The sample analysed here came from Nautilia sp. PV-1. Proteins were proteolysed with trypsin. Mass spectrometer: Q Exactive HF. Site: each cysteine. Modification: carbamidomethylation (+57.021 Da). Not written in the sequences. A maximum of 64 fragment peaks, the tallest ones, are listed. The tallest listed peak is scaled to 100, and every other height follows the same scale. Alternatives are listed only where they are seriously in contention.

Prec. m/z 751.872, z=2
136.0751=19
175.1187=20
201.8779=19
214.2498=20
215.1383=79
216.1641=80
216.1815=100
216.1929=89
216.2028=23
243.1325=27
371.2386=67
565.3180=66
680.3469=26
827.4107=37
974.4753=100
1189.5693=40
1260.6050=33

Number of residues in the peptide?
A total of 13 residues.

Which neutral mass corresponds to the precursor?
1501.729 Da, found by subtracting 1.00728 from the m/z and multiplying the difference by 2.

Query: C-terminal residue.
Residue: arginine (R).

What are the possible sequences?
EIASQFFDGHPVR
Confidence: 99%

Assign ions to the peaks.
175.1187 y1
215.1383 a2
243.1325 b2
371.2386 y3
565.3180 y5
680.3469 y6
827.4107 y7
974.4753 y8
1189.5693 y10
1260.6050 y11

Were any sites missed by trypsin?
Missed sites: 0.

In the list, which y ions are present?
y1, y3, y5, y6, y7, y8, y10 and y11.